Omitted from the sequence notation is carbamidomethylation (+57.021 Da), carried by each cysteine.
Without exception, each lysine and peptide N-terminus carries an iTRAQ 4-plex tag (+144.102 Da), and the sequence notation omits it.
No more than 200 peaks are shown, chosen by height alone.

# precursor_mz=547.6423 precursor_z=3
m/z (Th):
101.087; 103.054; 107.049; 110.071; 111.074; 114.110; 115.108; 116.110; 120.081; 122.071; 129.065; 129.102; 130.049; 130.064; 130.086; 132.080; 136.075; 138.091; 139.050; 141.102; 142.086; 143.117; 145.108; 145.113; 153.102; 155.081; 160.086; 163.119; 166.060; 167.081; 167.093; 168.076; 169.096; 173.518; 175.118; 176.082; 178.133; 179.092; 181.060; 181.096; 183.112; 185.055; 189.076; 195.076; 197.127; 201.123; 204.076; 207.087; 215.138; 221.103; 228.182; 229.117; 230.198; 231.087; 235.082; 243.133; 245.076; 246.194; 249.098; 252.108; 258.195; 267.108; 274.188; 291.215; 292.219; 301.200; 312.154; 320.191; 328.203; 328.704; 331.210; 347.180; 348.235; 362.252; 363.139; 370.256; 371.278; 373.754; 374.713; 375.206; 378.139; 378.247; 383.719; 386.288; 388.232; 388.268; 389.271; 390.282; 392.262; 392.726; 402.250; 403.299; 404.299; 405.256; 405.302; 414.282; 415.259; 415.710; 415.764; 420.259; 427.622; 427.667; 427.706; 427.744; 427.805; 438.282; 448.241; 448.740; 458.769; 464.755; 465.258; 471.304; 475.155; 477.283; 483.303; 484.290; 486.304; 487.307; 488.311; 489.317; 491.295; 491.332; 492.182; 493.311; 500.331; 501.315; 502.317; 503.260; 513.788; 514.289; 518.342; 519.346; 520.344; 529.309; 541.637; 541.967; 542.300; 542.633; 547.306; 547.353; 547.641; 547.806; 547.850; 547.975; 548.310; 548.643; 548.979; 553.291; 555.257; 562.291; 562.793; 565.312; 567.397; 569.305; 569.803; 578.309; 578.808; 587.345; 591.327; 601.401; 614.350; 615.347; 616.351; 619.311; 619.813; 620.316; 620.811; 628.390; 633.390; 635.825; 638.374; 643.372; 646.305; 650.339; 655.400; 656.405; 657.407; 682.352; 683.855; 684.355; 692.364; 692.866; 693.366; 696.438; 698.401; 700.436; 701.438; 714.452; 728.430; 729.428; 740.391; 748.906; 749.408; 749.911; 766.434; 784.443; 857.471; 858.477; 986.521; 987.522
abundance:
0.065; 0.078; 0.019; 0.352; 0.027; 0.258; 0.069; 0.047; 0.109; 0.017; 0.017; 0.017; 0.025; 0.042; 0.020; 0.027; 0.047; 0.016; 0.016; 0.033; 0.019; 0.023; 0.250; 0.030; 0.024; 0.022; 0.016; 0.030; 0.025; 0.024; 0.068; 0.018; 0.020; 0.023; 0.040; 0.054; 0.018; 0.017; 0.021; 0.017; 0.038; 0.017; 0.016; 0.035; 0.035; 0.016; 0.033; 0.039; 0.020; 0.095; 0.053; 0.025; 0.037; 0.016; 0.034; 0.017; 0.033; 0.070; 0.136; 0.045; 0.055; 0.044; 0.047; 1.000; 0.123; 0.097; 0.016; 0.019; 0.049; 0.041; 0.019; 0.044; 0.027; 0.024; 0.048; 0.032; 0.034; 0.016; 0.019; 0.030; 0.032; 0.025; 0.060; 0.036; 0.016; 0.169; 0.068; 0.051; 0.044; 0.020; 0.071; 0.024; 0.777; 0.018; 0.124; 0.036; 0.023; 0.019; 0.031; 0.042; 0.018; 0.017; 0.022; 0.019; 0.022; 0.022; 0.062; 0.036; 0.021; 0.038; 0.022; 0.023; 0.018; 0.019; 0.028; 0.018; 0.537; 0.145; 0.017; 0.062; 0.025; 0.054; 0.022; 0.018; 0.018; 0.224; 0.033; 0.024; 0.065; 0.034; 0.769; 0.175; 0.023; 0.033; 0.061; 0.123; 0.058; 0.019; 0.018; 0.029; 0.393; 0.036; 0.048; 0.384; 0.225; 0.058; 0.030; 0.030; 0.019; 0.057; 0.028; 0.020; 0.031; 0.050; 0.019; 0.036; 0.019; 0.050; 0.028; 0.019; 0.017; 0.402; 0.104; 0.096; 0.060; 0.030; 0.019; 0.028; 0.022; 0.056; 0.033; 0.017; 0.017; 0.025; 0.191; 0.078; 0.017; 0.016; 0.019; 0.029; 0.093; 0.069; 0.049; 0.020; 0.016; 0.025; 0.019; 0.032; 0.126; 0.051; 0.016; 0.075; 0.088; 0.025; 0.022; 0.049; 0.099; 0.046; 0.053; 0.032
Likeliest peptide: ILDEIEEHNIK, probability 99%
Precursor mass error: +1.6 ppm
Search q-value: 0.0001
Protein: Septin-2 (SEPTIN2, Q15019)
Position in protein: 199-209
Species: Homo sapiens
Residues the ladder does not order: none
Identified fragments:
291.215: y1
404.299: y2
518.342: y3
655.400: y4
328.203: y4++
784.443: y5
392.726: y5++
513.788: y7++
578.309: y8++
635.825: y9++
692.364: y10++
258.195: b1
371.278: b2
486.304: b3
615.347: b4
728.430: b5
857.471: b6
986.521: b7
562.291: b8++
619.311: b9++
274.188: y1-NH3
386.288: y2-H2O
500.331: y3-H2O
501.315: y3-NH3
638.374: y4-NH3
766.434: y5-H2O
383.719: y5-H2O++
448.241: y6-H2O++
569.305: y8-H2O++
683.855: y10-NH3++
553.291: b8-H2O++
230.198: a1
700.436: a5
541.637: precursor-H2O+++
541.967: precursor-NH3+++
547.641: precursor+++
201.123: int LD-CO
215.138: int EI-CO
229.117: int LD
243.133: int EI
245.076: int DE
249.098: int EH-H2O
252.108: int HN
267.108: int EH
110.071: immonium H
145.108: cleaved tag
114.110: tag reporter
115.108: tag reporter
116.110: tag reporter
111.074: immonium H isotope
292.219: y1 isotope
328.704: y4++ isotope
405.302: y2 isotope
448.740: y6-H2O++ isotope
487.307: b3 isotope
488.311: b3 2nd isotope
502.317: y3-NH3 isotope
514.289: y7++ isotope
519.346: y3 isotope
542.300: precursor-NH3+++ isotope
542.633: precursor-NH3+++ 2nd isotope
547.975: precursor+++ isotope
548.310: precursor+++ 2nd isotope
548.643: precursor+++ 3rd isotope
562.793: b8++ isotope
569.803: y8-H2O++ isotope
578.808: y8++ isotope
616.351: b4 isotope
619.813: b9++ isotope
620.316: b9++ 2nd isotope
656.405: y4 isotope
657.407: y4 2nd isotope
684.355: y10-NH3++ isotope
692.866: y10++ isotope
693.366: y10++ 2nd isotope
701.438: a5 isotope
729.428: b5 isotope
858.477: b6 isotope
987.522: b7 isotope

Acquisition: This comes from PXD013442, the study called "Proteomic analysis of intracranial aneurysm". Taxonomy: Homo sapiens. Sample conditions: material: brain vessel tissue; groups in itraq mix: control and three intracranial aneurysm subgroups (pooled). The proteins were cleaved with trypsin. MS instrument: LTQ Orbitrap | fragmentation: HCD.